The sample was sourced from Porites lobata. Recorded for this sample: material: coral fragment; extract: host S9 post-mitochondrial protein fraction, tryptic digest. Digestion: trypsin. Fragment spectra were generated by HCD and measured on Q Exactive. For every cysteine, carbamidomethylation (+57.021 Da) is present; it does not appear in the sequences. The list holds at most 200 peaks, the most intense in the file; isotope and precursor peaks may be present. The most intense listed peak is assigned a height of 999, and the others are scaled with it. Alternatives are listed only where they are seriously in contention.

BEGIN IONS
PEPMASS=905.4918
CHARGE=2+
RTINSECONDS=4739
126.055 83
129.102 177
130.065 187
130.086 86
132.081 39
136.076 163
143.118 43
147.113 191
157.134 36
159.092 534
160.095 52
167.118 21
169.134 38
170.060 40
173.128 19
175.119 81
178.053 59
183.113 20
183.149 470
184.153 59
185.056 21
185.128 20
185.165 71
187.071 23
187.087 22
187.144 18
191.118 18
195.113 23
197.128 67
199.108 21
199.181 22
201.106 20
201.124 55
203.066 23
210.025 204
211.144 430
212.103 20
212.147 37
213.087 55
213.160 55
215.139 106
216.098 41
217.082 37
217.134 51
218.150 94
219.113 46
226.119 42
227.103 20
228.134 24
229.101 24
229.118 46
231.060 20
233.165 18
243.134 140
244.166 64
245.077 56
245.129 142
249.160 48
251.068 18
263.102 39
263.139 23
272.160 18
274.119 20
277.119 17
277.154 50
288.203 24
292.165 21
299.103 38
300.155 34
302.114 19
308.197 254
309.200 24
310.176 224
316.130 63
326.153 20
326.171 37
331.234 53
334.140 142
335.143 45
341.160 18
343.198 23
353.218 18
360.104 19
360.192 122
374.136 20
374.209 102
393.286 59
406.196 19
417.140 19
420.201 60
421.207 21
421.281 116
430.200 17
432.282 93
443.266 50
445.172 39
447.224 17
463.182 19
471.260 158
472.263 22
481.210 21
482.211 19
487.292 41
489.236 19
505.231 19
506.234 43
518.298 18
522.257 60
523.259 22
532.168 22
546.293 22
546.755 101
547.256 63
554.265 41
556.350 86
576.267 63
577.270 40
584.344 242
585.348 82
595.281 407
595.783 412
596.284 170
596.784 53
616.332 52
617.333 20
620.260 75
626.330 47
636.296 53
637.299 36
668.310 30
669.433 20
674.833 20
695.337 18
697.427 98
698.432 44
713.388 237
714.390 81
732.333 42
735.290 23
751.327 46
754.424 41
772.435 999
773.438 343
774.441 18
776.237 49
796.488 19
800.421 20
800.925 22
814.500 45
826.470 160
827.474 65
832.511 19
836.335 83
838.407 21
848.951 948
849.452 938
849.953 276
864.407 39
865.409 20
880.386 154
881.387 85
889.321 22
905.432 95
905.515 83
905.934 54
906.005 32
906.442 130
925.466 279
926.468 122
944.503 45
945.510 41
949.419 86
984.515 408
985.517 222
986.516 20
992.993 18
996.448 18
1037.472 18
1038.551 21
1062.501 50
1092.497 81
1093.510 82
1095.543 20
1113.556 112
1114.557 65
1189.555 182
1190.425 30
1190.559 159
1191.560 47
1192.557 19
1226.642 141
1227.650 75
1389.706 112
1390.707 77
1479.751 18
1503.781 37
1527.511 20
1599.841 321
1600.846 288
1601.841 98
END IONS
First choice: IPPLYLEPDPGWTLAK [99%]
PTMs: none
Chemical formula: C88H132N18O23
Calculated monoisotopic mass: 1808.9713 Da
Error: -1.2 ppm
Residues whose order the peaks leave open: P8-D9, P10-W12
Matched peaks: y1-H2O (129.10) | y1-NH3 (130.09) | imm. Y (136.08) | y1 (147.11) | internal-LA-CO (157.13) | imm. W (159.09) | imm. W isotope (160.10) | internal-PP-CO (167.12) | a2 (183.15) | a2 isotope (184.15) | internal-LA (185.13) | internal-TL-CO (187.14) | internal-PP (195.11) | internal-TL-H2O (197.13) | internal-EP-CO (199.11) | y2-NH3 (201.12) | b2 (211.14) | b2 isotope (212.15) | internal-PD (213.09) | internal-TL (215.14) | y2 (218.15) | internal-EP (227.10) | internal-LE (243.13) | internal-LY-CO (249.16) | internal-LY (277.15) | b3 (308.20) | b3 isotope (309.20) | y3 (331.23) | internal-PGW (341.16) | internal-PLY (374.21) | a4 (393.29) | internal-YLE (406.20) | b4 (421.28) | y4 (432.28) | internal-PPLY (471.26) | internal-PPLY isotope (472.26) | internal-PLYL (487.29) | a5 (556.35) | b5 (584.34) | b5 isotope (585.35) | internal-PLYLE (616.33) | internal-PLYLE isotope (617.33) | internal-PGWTLA (626.33) | a6 (669.43) | b6 (697.43) | b6 isotope (698.43) | internal-PPLYLE (713.39) | internal-PPLYLE isotope (714.39) | y7-H2O (754.42) | y7 (772.44) | y7 isotope (773.44) | y7 2nd isotope (774.44) | y14 2+ (800.42) | y14 2+ isotope (800.93) | b7 (826.47) | b7 isotope (827.47) | y15 2+ (848.95) | y15 2+ isotope (849.45) | y15 2+ 2nd isotope (849.95) | y9 (984.52) | y9 isotope (985.52) | y9 2nd isotope (986.52) | b9 (1038.55) | y10-H2O (1095.54) | y10 (1113.56) | y10 isotope (1114.56) | y11 (1226.64) | y11 isotope (1227.65) | y12 (1389.71) | y12 isotope (1390.71) | b13 (1479.75) | y14 (1599.84) | y14 isotope (1600.85) | y14 2nd isotope (1601.84)